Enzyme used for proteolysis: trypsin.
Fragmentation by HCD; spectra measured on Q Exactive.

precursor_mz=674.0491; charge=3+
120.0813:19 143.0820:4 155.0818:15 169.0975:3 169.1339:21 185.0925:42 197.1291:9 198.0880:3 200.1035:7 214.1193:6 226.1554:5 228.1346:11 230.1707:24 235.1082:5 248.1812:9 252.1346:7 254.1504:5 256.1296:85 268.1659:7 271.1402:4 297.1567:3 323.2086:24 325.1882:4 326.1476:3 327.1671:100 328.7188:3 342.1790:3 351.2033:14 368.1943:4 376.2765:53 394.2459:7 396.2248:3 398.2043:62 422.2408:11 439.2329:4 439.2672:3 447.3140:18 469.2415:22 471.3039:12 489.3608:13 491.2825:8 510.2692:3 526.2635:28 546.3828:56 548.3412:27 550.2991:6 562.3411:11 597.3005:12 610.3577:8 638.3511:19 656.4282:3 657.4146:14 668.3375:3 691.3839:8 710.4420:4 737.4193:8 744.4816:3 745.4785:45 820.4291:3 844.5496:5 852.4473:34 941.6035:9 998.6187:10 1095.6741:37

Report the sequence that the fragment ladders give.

The precursor ion at m/z 674.0491 carries charge 3+, so its neutral mass is 2019.125 Da.

y-ion ladder, read starting at the C-terminus, from H2O plus a proton (19.018):
y1 376.2765: +357.2587 = K(+229.16)
y2 489.3608: +113.0843 = L/I
y3 546.3828: +57.0220 = G
y5 745.4785: +199.0957 = a mass that would fit A + Q
y6 844.5496: +99.0711 = V
y7 941.6035: +97.0539 = P
y8 998.6187: +57.0152 = G
y9 1095.6741: +97.0554 = P
Delta mass, final y ion to intact peptide (MH+): 924.46 = residues not identified by this step

b fragments, read from the N-terminus, starting with one proton (1.007):
b2 185.0925: +184.0852 = a mass that would fit P + S
b3 256.1296: +71.0371 = A
b4 327.1671: +71.0375 = A
b5 398.2043: +71.0372 = A
b6 469.2415: +71.0372 = A
b7 526.2635: +57.0220 = G
b8 597.3005: +71.0370 = A
b9 668.3375: +71.0370 = A

b 668.3375 plus y 1095.6741 differs from the neutral mass plus two protons by 257.13 = a mass that would fit A + W

These singly charged ions give only part of the sequence: [gap 184.0852]AAAAGAA[gap 257.13]PGPV[gap 199.0957]GLK(tmt). L stands for leucine or isoleucine, which have the same mass.

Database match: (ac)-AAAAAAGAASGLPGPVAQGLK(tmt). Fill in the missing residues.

Gap 184.0852 -> (ac)-AA (184.085)
Gap 257.13 -> SGL (257.138)
Gap 199.0957 -> AQ (199.096)
Whole peptide: calculated 2019.132 Da, measured 2019.125.

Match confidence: high
Assigned peaks:
143.0820 → internal-AA
155.0818 → internal-PG
169.1339 → internal-PV-28
185.0925 → b2
197.1291 → internal-PV
200.1035 → internal-AQ
214.1193 → internal-AAA
228.1346 → a3
230.1707 → whole tag
252.1346 → internal-PGP
254.1504 → internal-GPV
256.1296 → b3
268.1659 → internal-GLP
271.1402 → internal-AAAG
325.1882 → internal-GLPG
327.1671 → b4
351.2033 → internal-PGPV
376.2765 → y1
396.2248 → internal-PVAQ
398.2043 → b5
422.2408 → internal-PGPVA
469.2415 → b6
471.3039 → y7^2
489.3608 → y2
526.2635 → b7
546.3828 → y3
548.3412 → y9^2
550.2991 → internal-PGPVAQ
597.3005 → b8
656.4282 → y4-18
657.4146 → y4-17
668.3375 → b9
745.4785 → y5
844.5496 → y6
941.6035 → y7
998.6187 → y8
1095.6741 → y9